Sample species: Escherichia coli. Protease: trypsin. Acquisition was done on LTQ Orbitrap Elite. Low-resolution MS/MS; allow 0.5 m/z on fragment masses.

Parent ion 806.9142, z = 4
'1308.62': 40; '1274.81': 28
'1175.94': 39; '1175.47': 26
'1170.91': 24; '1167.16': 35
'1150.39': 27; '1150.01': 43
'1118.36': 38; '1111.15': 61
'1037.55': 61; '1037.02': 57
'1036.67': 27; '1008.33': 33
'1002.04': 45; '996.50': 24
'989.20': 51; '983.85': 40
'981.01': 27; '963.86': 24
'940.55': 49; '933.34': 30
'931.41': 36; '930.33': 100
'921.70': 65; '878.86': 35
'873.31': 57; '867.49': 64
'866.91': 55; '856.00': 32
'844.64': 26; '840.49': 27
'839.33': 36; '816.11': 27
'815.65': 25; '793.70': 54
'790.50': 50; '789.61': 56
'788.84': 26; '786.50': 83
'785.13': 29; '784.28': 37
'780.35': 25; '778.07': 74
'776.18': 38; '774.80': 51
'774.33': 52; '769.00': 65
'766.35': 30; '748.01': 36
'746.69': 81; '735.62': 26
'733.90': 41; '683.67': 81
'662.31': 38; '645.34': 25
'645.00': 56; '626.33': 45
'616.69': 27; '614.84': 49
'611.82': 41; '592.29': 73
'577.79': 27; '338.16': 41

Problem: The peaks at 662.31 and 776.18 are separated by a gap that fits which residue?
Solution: Subtraction gives 113.87, which matches the residue mass of asparagine (N) (114.04).

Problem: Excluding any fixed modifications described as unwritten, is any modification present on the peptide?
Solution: No.

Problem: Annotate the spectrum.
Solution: 592.29 y5; 780.35 y7 +ST; 774.33 y14++; 866.91 y16++ +NA; 930.33 y17++ +Q; 1037.02 y19++ +NV; 1175.94 y21++ +NY; 784.28 y21+++; 662.31 b6; 776.18 b7 +N; 933.34 b17++; 816.11 b22+++; 645.34 b6-NH3; 1036.67 b19-H2O++

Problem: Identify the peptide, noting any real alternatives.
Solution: RGDYAVNVNYNVQNAGEKPLEISTFGQLK
How sure: secure

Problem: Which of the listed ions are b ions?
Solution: b6, b7, b17 and b22.

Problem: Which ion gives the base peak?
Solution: The peak at m/z 930.33 is the ion y17++, which here means the last 17 residues (QNAGEKPLEISTFGQLK), charge 2+.

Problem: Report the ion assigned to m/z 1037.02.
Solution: m/z 1037.02 is y19++: the last 19 residues (NVQNAGEKPLEISTFGQLK), charge 2+.

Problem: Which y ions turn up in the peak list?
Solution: y5, y7, y14, y16, y17, y19 and y21.